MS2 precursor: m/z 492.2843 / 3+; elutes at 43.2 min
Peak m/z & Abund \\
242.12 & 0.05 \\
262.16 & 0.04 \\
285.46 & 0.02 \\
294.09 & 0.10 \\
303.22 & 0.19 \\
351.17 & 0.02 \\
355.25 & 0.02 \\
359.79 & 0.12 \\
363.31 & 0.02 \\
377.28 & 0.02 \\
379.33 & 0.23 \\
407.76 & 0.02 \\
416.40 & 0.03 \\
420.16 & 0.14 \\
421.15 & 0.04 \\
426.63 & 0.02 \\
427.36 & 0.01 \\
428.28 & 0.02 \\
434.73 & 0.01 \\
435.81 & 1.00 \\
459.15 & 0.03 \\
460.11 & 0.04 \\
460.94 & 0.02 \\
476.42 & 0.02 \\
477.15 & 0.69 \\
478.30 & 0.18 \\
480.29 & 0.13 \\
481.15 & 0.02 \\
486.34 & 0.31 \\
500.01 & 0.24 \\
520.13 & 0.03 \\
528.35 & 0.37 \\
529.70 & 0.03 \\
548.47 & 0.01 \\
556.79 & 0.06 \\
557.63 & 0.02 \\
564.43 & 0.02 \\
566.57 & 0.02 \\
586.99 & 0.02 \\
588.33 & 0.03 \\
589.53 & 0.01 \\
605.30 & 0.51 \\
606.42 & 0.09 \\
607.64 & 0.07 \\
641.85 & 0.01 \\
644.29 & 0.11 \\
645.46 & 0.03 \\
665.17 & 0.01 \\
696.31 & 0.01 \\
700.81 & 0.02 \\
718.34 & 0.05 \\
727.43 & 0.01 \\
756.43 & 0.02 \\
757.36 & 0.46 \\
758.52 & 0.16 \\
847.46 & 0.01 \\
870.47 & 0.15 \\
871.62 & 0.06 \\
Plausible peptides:
1. (tmt)-VVSELLQGGTSR (0.99)
Mods: a TMT 6/10/11-plex tag on the N-terminus | Molecular formula: C60[13C]4H112N17[15N]O21 | Error: -2.9 ppm | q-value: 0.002 | Species: Homo sapiens | Neutral mass: 1473.831 Da
Fragment assignments: 262.16 is y2, 420.16 is y4, 477.15 is y5, 605.30 is y6, 303.22 is y6^2+, 718.34 is y7, 359.79 is y7^2+, 416.40 is y8^2+, 644.29 is b4, 757.36 is b5, 379.33 is b5^2+, 870.47 is b6, 435.81 is b6^2+, 500.01 is b7^2+, 528.35 is b8^2+, 556.79 is b9^2+, 459.15 is y5-H2O, 460.11 is y5-NH3, 294.09 is y6-H2O^2+, 486.34 is precursor-H2O^3+, 421.15 is y4 isotope, 478.30 is y5 isotope, 606.42 is y6 isotope, 645.46 is b4 isotope, 758.52 is b5 isotope, 871.62 is b6 isotope

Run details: The sample was taken from Homo sapiens. Digestion protease: trypsin. These are CID spectra acquired on LTQ Orbitrap. The fragment scans are low resolution (about ±0.5 m/z).